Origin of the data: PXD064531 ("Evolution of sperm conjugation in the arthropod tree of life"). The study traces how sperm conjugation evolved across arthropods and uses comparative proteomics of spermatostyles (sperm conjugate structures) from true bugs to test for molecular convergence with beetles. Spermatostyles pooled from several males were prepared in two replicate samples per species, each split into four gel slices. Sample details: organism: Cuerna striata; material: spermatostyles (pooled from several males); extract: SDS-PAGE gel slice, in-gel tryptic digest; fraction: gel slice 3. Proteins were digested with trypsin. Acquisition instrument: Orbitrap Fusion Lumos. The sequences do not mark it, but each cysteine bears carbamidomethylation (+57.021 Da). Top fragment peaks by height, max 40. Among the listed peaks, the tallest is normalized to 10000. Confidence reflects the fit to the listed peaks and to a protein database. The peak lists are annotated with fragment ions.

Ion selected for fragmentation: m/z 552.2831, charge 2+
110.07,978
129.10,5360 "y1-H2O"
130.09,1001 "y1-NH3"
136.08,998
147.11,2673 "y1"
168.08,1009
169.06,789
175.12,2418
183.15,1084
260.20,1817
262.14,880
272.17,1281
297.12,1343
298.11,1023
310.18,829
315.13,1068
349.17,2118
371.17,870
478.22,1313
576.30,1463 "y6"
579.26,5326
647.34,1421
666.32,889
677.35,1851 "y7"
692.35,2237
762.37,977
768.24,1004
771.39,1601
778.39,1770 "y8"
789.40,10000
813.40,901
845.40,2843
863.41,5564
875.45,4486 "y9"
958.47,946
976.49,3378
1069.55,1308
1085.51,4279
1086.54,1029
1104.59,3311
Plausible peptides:
- LDPTTSASSPK: confident, 99%
Mods: none
Chemical formula: C46H78N12O19
Calculated mass: 1102.5506 Da
Intensity explained: 22%
Bonds covered: 5 of 10
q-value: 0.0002
Likely interfering peptide: QGEPLTESDK [z=2] - 262.14: y2; 315.13: b3; 349.17: y3; 478.22: y4; 579.26: y5; 692.35: y6; 789.40: y7